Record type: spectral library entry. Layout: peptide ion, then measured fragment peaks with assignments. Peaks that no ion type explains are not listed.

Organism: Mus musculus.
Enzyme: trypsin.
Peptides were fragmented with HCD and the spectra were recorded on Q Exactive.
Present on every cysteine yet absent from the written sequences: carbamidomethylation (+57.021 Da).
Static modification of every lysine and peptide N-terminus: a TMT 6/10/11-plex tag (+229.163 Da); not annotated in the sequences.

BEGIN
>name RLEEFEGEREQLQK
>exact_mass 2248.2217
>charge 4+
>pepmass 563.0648
- 101.072 : 17 imm. Q
- 102.056 : 49 imm. E
- 112.087 : 13 imm. R-NH3
- 120.081 : 71 imm. F
- 193.640 : 27 b1^2
- 230.171 : 100 intact tag
- 314.703 : 28 b3^2
- 376.276 : 88 y1
- 379.224 : 42 b4^2
- 452.758 : 12 b5^2
- 459.245 : 9 b9^3
- 482.329 : 24 b2-NH3
- 487.307 : 41 y2-NH3
- 504.335 : 45 y2
- 515.815 : 12 y6^2
- 517.281 : 31 b6^2
- 545.790 : 19 b7^2
- 608.847 : 44 y8^2
- 610.312 : 28 b8^2
- 611.372 : 27 b3-NH3
- 617.421 : 23 y3
- 664.363 : 12 y9-H2O^2
- 673.368 : 23 y9^2
- 679.849 : 29 b9-NH3^2
- 740.414 : 23 b4-NH3
- 744.374 : 14 b10-NH3^2
- 744.872 : 15 b10-NH3^2 M+1
- 746.901 : 19 y10^2
- 747.404 : 19 y10^2 M+1
- 808.402 : 10 b11-NH3^2
- 808.901 : 14 b11-NH3^2 M+1
END
Probability correct: 99%

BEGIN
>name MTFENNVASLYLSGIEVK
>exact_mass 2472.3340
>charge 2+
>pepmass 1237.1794
- 120.081 : 6 imm. F
- 136.076 : 11 imm. Y
- 201.124 : 3 int(SL)
- 229.094 : 2 int(NN)
- 230.170 : 100 intact tag
- 333.216 : 19 a1
- 361.211 : 30 b1
- 376.276 : 68 y1
- 434.266 : 9 a2
- 444.249 : 2 b2-H2O
- 462.259 : 23 b2
- 475.345 : 38 y2
- 581.334 : 9 a3
- 586.378 : 2 y3-H2O
- 591.320 : 2 b3-H2O
- 604.388 : 27 y3
- 609.328 : 15 b3
- 710.376 : 7 a4
- 717.471 : 6 y4
- 738.370 : 20 b4
- 774.494 : 12 y5
- 824.416 : 2 a5
- 843.512 : 2 y6-H2O
- 852.414 : 15 b5
- 861.526 : 18 y6
- 938.459 : 7 a6
- 966.457 : 31 b6
- 974.609 : 9 y7
- 1037.528 : 5 a7
- 1065.527 : 14 b7
- 1136.566 : 10 b8
- 1137.678 : 5 y8
- 1138.675 : 5 y8 M+1
- 1205.592 : 3 b9-H2O
- 1206.578 : 7 b9-NH3
- 1223.591 : 3 b9
- 1337.797 : 3 y10
- 1408.828 : 9 y11
END
Probability correct: 99%